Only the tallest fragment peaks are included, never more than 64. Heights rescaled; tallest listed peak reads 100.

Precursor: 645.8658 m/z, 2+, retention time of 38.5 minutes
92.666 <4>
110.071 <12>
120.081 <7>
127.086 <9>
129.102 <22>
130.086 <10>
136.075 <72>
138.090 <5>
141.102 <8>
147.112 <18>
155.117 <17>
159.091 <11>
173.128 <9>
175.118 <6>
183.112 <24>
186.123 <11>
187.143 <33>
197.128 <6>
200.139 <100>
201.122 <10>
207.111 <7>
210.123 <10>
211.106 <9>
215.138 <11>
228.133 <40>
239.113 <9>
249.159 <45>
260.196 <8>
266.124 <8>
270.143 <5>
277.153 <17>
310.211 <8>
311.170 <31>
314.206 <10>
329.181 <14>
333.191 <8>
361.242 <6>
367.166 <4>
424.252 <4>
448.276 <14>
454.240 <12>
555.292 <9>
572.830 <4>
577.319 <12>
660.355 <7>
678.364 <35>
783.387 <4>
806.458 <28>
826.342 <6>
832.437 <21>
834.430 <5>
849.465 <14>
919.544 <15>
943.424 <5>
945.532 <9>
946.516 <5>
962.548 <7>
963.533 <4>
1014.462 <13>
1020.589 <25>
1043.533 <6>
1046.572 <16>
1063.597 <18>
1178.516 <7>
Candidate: NLTIK[+43.0058]TESTLK, 90%
Mods: carbamylation on K5
Elemental formula: C55H99N15O20
Calculated monoisotopic mass: 1289.7191 Da
Error: -1.6 ppm
Cleavages seen: 9 of 10
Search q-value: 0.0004
Explained peaks: 200.139 a2, 228.133 b2, 678.364 y6, 187.143 int. LT-CO, 311.170 b3-H2O, 129.102 y1-H2O, 832.437 y7-NH3, 147.112 y1, 1063.597 y9, 1046.572 y9-NH3, 849.465 y7, 329.181 b3, 448.276 y4, 577.319 y5, 215.138 int. LT, 130.086 y1-NH3, 210.123 b2-H2O, 211.106 b2-NH3, 260.196 y2, 962.548 y8, 660.355 y6-H2O, 197.128 int. LT-H2O, 361.242 y3, 424.252 b4-H2O

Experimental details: Material from Homo sapiens was analysed. Conditions of this sample: material: saliva. Proteolytic enzyme: trypsin. Precursors were fragmented using HCD; instrument: Q Exactive.